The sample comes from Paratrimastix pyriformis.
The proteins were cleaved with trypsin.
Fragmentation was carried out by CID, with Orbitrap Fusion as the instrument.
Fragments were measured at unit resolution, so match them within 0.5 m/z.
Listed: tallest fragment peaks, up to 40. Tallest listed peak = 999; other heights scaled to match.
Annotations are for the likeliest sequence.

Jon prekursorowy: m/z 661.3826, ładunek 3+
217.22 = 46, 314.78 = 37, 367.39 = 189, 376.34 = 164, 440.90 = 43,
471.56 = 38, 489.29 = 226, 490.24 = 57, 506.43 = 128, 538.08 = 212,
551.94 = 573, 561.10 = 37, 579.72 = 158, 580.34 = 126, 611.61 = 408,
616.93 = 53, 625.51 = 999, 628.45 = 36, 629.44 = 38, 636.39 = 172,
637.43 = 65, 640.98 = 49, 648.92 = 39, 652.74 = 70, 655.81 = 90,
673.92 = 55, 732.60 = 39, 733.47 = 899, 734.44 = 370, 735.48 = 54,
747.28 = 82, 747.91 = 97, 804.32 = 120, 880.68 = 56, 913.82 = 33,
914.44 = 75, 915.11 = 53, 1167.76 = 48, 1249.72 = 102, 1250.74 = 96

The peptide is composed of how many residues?
12 residues long.

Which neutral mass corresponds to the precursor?
1981.126 Da; that is (m/z − 1.00728) times 3.

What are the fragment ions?
376.34  y1
489.29  y2
636.39  y3
733.47  y4
367.39  y4²⁺
880.68  y5
440.90  y5²⁺
628.45  b3
314.78  b3²⁺
551.94  b7²⁺
1249.72  b8
625.51  b8²⁺
673.92  b9²⁺
747.28  b10²⁺
804.32  b11²⁺
655.81  prec-H2O³⁺
490.24  y2 M+1
637.43  y3 M+1
734.44  y4 M+1
1250.74  b8 M+1

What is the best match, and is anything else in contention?
[TMT6plex]-RLEVTNC[Carbamidomethyl]FPFLK[TMT6plex] 0.99

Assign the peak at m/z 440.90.
Peak at m/z 440.90, assigned y5²⁺: the last 5 residues (FPFLK), charge 2+.

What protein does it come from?
Eukaryotic translation initiation factor 3 subunit H (PAPYR_3760, A0ABQ8ULH4), residues 68 to 79.

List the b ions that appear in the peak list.
b3, b7, b8, b9, b10 and b11.

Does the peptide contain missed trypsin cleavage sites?
Missed after R1; count 1.